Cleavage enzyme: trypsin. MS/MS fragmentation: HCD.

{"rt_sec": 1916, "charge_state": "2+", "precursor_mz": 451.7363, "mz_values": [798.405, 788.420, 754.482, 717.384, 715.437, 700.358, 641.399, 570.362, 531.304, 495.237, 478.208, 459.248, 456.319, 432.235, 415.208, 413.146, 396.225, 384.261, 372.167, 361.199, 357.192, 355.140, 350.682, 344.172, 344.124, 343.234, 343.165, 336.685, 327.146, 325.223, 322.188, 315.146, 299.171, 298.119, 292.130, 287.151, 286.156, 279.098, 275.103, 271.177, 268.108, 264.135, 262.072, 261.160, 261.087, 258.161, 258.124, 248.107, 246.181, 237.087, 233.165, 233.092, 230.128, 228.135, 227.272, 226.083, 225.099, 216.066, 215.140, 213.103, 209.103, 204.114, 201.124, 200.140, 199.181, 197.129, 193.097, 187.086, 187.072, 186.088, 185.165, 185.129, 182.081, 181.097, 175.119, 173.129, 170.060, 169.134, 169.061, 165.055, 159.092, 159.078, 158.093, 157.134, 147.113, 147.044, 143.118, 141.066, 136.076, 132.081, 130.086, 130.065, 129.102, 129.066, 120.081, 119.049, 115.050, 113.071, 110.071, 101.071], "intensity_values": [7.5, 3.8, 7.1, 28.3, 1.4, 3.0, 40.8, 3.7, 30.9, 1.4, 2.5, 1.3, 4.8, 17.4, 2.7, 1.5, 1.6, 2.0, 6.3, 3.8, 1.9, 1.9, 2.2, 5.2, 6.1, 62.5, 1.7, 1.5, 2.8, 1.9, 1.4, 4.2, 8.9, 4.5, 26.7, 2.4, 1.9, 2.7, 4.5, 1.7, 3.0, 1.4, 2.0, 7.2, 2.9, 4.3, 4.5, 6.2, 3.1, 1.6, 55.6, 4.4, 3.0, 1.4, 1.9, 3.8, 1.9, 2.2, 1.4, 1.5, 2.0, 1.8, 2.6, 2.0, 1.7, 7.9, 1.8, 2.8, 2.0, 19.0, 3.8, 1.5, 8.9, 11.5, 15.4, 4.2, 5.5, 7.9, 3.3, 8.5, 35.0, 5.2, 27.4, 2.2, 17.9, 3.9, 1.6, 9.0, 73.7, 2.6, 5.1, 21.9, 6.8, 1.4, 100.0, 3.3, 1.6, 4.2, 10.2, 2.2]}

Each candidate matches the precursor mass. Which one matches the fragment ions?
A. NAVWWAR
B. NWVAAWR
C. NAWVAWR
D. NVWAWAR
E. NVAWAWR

Candidate C. Matched b and y ion counts: 5 for A, 4 for B, 8 for C, 3 for D and 4 for E.

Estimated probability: 99%
Assigned peaks:
a2	158.093
imm W	159.092
b2-NH3	169.061
y1	175.119
b2	186.088
a3	344.172
y5-NH3²⁺	350.682
b3-NH3	355.140
int(AWV)	357.192
y2	361.199
b3	372.167
y3-NH3	415.208
y3	432.235
y4	531.304
y5-NH3	700.358
y5	717.384
y6	788.420